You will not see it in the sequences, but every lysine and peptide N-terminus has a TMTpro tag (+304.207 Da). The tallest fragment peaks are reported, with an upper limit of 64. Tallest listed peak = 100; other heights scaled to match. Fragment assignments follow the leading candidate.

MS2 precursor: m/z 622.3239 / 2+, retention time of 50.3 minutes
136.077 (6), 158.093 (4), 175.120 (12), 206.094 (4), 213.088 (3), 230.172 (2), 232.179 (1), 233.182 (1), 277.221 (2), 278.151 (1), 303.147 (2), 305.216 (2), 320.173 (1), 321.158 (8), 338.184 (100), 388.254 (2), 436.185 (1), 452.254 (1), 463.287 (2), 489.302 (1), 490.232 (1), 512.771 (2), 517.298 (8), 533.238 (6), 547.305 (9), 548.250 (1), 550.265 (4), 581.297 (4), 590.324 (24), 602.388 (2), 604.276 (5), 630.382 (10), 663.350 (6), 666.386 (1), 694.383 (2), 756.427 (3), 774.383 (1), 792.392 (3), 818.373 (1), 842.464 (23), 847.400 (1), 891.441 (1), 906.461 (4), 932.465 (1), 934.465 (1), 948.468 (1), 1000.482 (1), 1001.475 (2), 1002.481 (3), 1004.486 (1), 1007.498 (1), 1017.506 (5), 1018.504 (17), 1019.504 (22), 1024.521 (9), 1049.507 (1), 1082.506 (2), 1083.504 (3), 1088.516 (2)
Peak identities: {"y1": 175.12, "y2": 338.18, "y4": 550.27, "y5": 663.35, "y6": 792.39, "b1": 452.25, "b2": 581.30, "b3": 694.38, "b5": 906.46, "y1-NH3": 158.09, "y2-H2O": 320.17, "y2-NH3": 321.16, "y3-NH3": 436.19, "y4-NH3": 533.24, "y6-H2O": 774.38, "b2-CH4SO": 517.30, "b3-CH4SO": 630.38, "b5-CH4SO": 842.46, "a3": 666.39, "p-CH4SO++": 590.32, "int. PD": 213.09, "Y immonium": 136.08, "intact tag": 305.22}
Top candidate: M(ox)ELPDYR
Estimated confidence: firm
Other candidates: n/a
PTMs: oxidation on M1 | Chemical formula: C48[13C]7H87N11[15N]2O17S | Calculated monoisotopic mass: 1242.6239 Da | Error: +7.5 ppm | Explained intensity: 67% | Bond coverage: 5 of 6 | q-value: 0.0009 | Organism: Mus musculus | Order not shown by the fragments: P4-D5

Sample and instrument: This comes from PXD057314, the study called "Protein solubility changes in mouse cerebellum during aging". Origin (species): Mus musculus. The study examines how protein solubility in mouse cerebellum changes with age, profiling soluble and insoluble (insolubilome) tissue fractions. Samples were pooled in one 18-plex TMT set, and each run is one basic pH reverse phase fraction of that pooled mix. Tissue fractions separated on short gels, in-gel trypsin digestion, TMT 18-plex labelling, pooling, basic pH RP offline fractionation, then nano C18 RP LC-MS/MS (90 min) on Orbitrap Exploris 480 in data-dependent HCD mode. Conditions of this sample: run type: fraction series; material: cerebellum; fraction: 64. Digestion protease: trypsin. Fragmentation was carried out by HCD, with Orbitrap Exploris 480 as the instrument.